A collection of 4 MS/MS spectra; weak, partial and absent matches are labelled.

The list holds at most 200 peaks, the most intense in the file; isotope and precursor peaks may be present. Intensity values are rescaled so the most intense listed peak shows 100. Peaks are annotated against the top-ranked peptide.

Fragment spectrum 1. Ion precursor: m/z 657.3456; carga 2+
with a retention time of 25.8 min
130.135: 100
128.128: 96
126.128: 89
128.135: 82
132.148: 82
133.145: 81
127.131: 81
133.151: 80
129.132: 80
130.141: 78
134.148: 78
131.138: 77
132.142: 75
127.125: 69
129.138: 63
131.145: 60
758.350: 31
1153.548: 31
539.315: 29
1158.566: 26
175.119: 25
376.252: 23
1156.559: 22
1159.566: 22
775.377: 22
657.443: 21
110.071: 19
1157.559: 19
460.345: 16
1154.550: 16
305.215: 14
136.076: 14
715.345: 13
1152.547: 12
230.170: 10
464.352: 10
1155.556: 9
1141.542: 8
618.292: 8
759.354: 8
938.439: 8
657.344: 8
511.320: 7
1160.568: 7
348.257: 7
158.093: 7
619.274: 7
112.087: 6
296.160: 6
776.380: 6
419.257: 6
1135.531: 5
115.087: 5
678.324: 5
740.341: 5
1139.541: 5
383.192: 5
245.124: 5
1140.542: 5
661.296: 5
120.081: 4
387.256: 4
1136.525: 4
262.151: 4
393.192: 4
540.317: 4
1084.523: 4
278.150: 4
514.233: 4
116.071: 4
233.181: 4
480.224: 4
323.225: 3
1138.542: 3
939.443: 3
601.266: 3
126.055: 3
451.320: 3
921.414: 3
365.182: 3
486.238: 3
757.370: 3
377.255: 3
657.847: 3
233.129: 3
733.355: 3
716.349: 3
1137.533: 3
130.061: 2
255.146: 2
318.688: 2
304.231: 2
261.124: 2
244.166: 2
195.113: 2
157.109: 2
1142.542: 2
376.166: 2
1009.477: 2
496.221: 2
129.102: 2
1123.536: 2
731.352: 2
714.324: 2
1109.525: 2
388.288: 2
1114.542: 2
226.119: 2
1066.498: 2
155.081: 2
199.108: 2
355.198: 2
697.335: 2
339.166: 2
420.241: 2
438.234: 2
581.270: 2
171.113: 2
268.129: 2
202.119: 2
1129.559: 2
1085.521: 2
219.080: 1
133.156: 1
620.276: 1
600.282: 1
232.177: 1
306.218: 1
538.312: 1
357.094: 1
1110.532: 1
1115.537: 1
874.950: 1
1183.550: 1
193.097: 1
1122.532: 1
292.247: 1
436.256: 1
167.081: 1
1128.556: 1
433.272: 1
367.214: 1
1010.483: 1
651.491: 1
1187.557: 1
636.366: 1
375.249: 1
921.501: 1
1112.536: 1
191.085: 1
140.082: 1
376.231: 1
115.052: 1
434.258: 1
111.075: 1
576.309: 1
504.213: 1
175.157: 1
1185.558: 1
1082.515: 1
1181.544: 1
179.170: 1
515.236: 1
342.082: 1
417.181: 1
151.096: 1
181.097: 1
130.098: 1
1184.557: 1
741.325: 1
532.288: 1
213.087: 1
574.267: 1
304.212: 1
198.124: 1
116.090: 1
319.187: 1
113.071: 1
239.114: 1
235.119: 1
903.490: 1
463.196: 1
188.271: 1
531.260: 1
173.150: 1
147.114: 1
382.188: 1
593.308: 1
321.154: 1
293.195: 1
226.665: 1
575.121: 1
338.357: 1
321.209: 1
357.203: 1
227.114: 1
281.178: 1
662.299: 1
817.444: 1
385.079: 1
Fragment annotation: y1 = 175.12, y2 = 262.15, y3 = 393.19, y4 = 480.22, y5 = 581.27, y6 = 678.32, y7 = 775.38, y8 = 938.44, b1 = 376.25, b2 = 539.32, b3 = 636.37, b6 = 921.50, y1-H2O = 157.11, y1-NH3 = 158.09, y2-NH3 = 245.12, y3-NH3 = 376.17, y4-NH3 = 463.20, y6-NH3 = 661.30, y7-H2O = 757.37, y7-NH3 = 758.35, y8-NH3 = 921.41, b6-H2O = 903.49, a1 = 348.26, a2 = 511.32, precursor^2 = 657.34, int PPT-H2O = 278.15, int PPT = 296.16, int PPTS = 383.19, int PTSM = 417.18, int PTSMS = 504.21, int PPTSM = 514.23, int PPTSMS = 601.27, R-NH3 immonium = 112.09, Y immonium = 136.08, whole tag = 305.22, reporter ion = 126.13, reporter ion = 127.13, reporter ion = 127.13, reporter ion = 128.13, reporter ion = 128.14, reporter ion = 129.13, reporter ion = 129.14, reporter ion = 130.14, reporter ion = 130.14, reporter ion = 131.14, reporter ion = 131.15, reporter ion = 132.14, reporter ion = 132.15, reporter ion = 133.15, reporter ion = 133.15, reporter ion = 133.16, reporter ion = 134.15, whole tag iso1 = 306.22, b1 iso1 = 377.26, int PPTSM iso1 = 515.24, b2 iso1 = 540.32, precursor^2 iso1 = 657.85, y6-NH3 iso1 = 662.30, y7-NH3 iso1 = 759.35, y7 iso1 = 776.38, y8 iso1 = 939.44
Proposed peptides:
- (tmtpro)-AYPPTSMSR, probability 99%
Precursor error: -0.3 ppm

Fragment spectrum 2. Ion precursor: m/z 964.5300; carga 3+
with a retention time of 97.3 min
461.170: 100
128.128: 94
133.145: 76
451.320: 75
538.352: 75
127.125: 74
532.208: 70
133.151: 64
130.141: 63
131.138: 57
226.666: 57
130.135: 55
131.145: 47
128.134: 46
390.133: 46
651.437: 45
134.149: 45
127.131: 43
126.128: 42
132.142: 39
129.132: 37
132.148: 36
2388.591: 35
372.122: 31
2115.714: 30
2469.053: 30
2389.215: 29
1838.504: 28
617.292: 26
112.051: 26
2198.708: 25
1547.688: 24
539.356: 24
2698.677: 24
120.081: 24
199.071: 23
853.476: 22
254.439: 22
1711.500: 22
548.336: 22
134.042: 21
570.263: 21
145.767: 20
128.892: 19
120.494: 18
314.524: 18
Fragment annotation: y1 = 451.32, y2 = 538.35, y3 = 651.44, b3 = 390.13, b4 = 461.17, b5 = 532.21, b3-H2O = 372.12, int K(tmtpro)D = 548.34, F immonium = 120.08, reporter ion = 126.13, reporter ion = 127.13, reporter ion = 127.13, reporter ion = 128.13, reporter ion = 128.13, reporter ion = 129.13, reporter ion = 130.14, reporter ion = 130.14, reporter ion = 131.14, reporter ion = 131.15, reporter ion = 132.14, reporter ion = 132.15, reporter ion = 133.15, reporter ion = 133.15, reporter ion = 134.15, y2 iso1 = 539.36
Proposed peptides:
- (ac)-MTDAAVSFAK(tmtpro)DFLAGGVAAAISK(tmtpro), probability 90%
Precursor error: -2.7 ppm

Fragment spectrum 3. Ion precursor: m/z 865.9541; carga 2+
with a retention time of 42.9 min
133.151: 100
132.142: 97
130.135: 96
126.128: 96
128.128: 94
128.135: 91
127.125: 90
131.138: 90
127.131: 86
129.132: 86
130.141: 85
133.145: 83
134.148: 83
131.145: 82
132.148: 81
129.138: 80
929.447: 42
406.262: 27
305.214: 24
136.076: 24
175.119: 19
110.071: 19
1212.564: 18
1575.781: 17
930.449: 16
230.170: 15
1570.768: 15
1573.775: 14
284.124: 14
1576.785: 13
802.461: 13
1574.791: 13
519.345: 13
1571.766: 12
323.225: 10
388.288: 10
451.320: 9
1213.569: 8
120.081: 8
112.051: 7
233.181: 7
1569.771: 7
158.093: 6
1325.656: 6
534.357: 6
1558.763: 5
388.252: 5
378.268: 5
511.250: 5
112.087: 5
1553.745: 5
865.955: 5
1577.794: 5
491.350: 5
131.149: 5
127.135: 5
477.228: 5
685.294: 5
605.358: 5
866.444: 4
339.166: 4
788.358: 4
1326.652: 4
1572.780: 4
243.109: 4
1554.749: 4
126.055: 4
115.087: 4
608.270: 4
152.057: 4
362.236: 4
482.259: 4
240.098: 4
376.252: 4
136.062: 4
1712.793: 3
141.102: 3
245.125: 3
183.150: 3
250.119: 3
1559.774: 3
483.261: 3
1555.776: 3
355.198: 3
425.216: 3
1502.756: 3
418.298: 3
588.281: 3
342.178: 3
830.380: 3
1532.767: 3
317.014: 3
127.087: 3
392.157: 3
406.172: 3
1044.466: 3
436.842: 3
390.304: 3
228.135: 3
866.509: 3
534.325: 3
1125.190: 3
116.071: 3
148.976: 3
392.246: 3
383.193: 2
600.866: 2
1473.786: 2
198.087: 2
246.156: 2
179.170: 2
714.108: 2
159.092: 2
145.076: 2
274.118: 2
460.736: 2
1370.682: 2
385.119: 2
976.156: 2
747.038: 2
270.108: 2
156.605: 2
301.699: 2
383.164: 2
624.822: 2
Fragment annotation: y1 = 175.12, y3 = 425.22, y4 = 588.28, y6 = 830.38, y7 = 929.45, y8 = 1044.47, y10 = 1212.56, y11 = 1325.66, b1 = 406.26, b2 = 519.35, b5 = 802.46, y1-NH3 = 158.09, y2-NH3 = 245.13, y5-NH3 = 685.29, a1 = 378.27, a2 = 491.35, precursor^2 = 865.96, int PAD = 284.12, int VQN = 342.18, int PADV = 383.19, int QNY = 406.17, int PADVQ = 511.25, R-NH3 immonium = 112.09, Y immonium = 136.08, whole tag = 305.21, reporter ion = 126.13, reporter ion = 127.13, reporter ion = 127.13, reporter ion = 127.14, reporter ion = 128.13, reporter ion = 128.14, reporter ion = 129.13, reporter ion = 129.14, reporter ion = 130.14, reporter ion = 130.14, reporter ion = 131.14, reporter ion = 131.15, reporter ion = 131.15, reporter ion = 132.14, reporter ion = 132.15, reporter ion = 133.15, reporter ion = 133.15, reporter ion = 134.15, y7 iso1 = 930.45, y10 iso1 = 1213.57, y11 iso1 = 1326.65
Proposed peptides:
- (tmtpro)-TLPADVQNYYSR, probability 99%
Precursor error: -1.4 ppm

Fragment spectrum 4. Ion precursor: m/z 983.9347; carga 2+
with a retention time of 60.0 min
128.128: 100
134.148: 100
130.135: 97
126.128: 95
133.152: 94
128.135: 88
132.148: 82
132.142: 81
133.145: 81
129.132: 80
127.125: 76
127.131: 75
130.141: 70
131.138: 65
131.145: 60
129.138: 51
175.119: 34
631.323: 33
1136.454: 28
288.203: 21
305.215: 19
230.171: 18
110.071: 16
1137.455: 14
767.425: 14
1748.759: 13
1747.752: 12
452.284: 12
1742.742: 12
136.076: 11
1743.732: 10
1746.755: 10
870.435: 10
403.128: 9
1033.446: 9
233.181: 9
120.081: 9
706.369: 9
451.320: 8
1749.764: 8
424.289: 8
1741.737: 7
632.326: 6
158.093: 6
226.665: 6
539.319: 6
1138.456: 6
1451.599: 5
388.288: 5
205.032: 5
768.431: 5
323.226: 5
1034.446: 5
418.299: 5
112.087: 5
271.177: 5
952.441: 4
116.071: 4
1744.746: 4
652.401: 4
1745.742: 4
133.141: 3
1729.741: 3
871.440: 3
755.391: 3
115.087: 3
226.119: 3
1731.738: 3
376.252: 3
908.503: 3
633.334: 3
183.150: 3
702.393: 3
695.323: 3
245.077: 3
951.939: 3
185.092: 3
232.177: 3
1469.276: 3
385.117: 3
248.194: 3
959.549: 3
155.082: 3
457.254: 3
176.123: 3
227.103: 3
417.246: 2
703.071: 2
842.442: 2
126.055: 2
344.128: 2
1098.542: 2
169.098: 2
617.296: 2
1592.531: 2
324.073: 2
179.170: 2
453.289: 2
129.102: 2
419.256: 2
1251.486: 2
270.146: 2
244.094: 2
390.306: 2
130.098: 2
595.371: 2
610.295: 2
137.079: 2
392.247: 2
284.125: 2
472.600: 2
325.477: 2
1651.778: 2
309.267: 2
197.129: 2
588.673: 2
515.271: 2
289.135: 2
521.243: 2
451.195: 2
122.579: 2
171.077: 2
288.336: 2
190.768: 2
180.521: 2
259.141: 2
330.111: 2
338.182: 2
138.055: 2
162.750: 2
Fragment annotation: y1 = 175.12, y2 = 288.20, y3 = 417.25, y5 = 695.32, b1 = 452.28, b2 = 539.32, b3 = 652.40, b4 = 767.43, b5 = 870.44, y1-NH3 = 158.09, y2-NH3 = 271.18, y5-CH4SO = 631.32, y9-CH4SO = 1033.45, y10-CH4SO = 1136.45, y11-CH4SO = 1251.49, y13-CH4SO = 1451.60, a1 = 424.29, a5 = 842.44, precursor-CH4SO^2 = 951.94, int DCPS = 403.13, R-NH3 immonium = 112.09, F immonium = 120.08, whole tag = 305.22, reporter ion = 126.13, reporter ion = 127.13, reporter ion = 127.13, reporter ion = 128.13, reporter ion = 128.14, reporter ion = 129.13, reporter ion = 129.14, reporter ion = 130.14, reporter ion = 130.14, reporter ion = 131.14, reporter ion = 131.15, reporter ion = 132.14, reporter ion = 132.15, reporter ion = 133.14, reporter ion = 133.15, reporter ion = 133.15, reporter ion = 134.15, y1 iso1 = 176.12, b1 iso1 = 453.29, y5-CH4SO iso1 = 632.33, y5-CH4SO iso2 = 633.33, b4 iso1 = 768.43, b5 iso1 = 871.44, precursor-CH4SO^2 iso1 = 952.44, y9-CH4SO iso1 = 1034.45, y10-CH4SO iso1 = 1137.46, y10-CH4SO iso2 = 1138.46
Proposed peptides:
- (tmtpro)-FSLDCPSCDM(ox)MELR, probability 65%
- (tmtpro)-FSLDCPSCDMM(ox)ELR, probability 35%

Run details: The sample was sourced from Homo sapiens. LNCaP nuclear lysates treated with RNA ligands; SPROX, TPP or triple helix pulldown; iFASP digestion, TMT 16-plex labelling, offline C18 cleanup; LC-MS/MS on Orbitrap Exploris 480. Recorded for this sample: strain: LNCaP; material: nuclear lysate. The enzyme used for digestion was trypsin. Instrument: Orbitrap Exploris 480; fragmentation: HCD.